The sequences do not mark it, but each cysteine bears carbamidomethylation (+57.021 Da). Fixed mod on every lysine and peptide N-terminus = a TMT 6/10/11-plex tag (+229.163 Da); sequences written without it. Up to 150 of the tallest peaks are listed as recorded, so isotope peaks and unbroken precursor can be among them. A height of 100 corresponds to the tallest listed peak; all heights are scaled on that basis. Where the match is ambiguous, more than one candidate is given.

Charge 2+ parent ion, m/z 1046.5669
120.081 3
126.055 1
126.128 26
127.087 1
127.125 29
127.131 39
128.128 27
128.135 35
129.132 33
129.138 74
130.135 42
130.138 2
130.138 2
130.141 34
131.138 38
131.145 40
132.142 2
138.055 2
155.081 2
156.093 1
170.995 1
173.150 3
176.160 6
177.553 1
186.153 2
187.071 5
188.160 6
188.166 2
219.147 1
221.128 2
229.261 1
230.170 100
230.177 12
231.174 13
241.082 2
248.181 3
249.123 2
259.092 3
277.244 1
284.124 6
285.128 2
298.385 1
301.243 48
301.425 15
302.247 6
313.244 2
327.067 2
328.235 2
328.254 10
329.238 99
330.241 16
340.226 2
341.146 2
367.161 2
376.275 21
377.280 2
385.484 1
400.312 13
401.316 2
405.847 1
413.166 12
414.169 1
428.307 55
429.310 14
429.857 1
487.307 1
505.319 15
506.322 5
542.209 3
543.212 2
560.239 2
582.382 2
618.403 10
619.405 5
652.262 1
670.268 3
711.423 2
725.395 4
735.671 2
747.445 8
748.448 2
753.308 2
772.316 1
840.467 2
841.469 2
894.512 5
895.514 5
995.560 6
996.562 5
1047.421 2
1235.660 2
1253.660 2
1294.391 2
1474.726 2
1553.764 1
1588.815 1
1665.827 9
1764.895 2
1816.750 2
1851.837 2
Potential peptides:
1. VVPGEEEQTFEIEK - confident, 99%
Explained intensity: 89%
Bonds covered: 11 of 13
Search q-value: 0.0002
Protein match: Tissue-type plasminogen activator (Plat, P11214)
Order not shown by the fragments: P3-G4, E7-Q8
Fragment assignments: 230.170 tag ion, 329.238 b(1), 129.138 reporter, 428.307 b(2), 301.243 a(1), 130.135 reporter, 131.145 reporter, 127.131 reporter, 131.138 reporter, 128.135 reporter, 130.141 reporter, 129.132 reporter, 127.125 reporter, 128.128 reporter, 126.128 reporter, 376.275 y(1), 330.241 b(1) M+1, 505.319 y(2), 429.310 b(2) M+1, 231.174 tag ion M+1, 400.312 a(2), 413.166 internal PGEE, 618.403 y(3), 747.445 y(4), 995.560 y(6), 284.124 internal PGE, 302.247 a(1) M+1, 894.512 y(5), 895.514 y(5) M+1, 619.405 y(3) M+1, 187.071 internal GE, 996.562 y(6) M+1, 506.322 y(2) M+1, 259.092 internal EE, 542.209 internal PGEEE, 120.081 immonium F, 670.268 internal PGEEEQ, 132.142 reporter M+1, 748.448 y(4) M+1, 241.082 internal EE-H2O, 377.280 y(1) M+1, 711.423 b(5), 543.212 internal PGEEE M+1, 285.128 internal PGE M+1, 130.138 reporter, 1474.726 b(11), 130.138 reporter, 155.081 internal PG, 582.382 b(4), 249.123 internal TF, 221.128 internal TF-CO, 840.467 b(6), 401.316 a(2) M+1, 127.087 internal PG-CO, 414.169 internal PGEE M+1, 487.307 y(2)-H2O

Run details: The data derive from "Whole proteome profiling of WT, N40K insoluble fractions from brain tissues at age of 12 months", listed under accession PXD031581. The sample derives from Mus musculus. Experimental condition: run type: fraction series; material: hippocampus; time: 12 months of age; extract: RIPA-insoluble fraction (8 M urea, 2% SDS); tmt mix: wild type and N40K transgenic; fraction: 28. The digest was prepared with trypsin. Instrument and fragmentation method: Q Exactive HF, HCD.